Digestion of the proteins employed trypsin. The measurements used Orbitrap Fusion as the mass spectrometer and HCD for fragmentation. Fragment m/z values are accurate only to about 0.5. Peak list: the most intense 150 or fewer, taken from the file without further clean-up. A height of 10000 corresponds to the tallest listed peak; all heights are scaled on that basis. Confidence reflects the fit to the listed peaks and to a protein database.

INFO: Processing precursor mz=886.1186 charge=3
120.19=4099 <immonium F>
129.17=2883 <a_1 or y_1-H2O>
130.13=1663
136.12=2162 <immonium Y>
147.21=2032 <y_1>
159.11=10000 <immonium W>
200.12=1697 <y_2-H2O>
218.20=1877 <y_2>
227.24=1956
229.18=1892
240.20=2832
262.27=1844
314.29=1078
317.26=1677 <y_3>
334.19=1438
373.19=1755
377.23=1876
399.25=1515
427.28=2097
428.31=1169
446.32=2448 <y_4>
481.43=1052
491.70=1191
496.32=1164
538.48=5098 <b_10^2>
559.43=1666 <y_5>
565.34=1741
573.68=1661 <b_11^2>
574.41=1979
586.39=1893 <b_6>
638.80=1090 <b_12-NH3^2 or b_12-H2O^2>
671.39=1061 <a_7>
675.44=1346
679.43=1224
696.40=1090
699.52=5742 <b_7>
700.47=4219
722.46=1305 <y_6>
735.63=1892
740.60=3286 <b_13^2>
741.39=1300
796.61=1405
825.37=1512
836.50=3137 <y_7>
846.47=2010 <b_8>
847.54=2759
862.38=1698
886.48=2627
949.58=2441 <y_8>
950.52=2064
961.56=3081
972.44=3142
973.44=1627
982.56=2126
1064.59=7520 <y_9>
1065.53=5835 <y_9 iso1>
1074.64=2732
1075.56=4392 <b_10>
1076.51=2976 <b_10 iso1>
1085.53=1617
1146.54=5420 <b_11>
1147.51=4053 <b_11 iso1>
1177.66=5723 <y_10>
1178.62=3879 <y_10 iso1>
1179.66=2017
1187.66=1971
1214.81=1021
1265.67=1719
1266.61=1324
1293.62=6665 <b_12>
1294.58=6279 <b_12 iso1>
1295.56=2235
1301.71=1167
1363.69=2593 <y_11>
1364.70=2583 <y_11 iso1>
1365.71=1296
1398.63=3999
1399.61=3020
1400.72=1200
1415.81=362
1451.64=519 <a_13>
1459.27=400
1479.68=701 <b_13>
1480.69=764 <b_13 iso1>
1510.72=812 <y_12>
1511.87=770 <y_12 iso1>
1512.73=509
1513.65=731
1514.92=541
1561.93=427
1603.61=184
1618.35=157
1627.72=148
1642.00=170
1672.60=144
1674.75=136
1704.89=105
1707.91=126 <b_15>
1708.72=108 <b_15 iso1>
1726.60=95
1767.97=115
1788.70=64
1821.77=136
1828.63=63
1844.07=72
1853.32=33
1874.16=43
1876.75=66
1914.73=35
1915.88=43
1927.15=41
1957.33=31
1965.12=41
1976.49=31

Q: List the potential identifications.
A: RPSSGTIFNDAFWLDLNYLEVAK, probability 99%

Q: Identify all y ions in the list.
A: y1, y2, y3, y4, y5, y6, y7, y8, y9, y10, y11 and y12.

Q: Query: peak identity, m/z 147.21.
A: The identity of the m/z 147.21 peak is y_1: the last residue (K), charge 1+.

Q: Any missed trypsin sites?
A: No missed cleavages.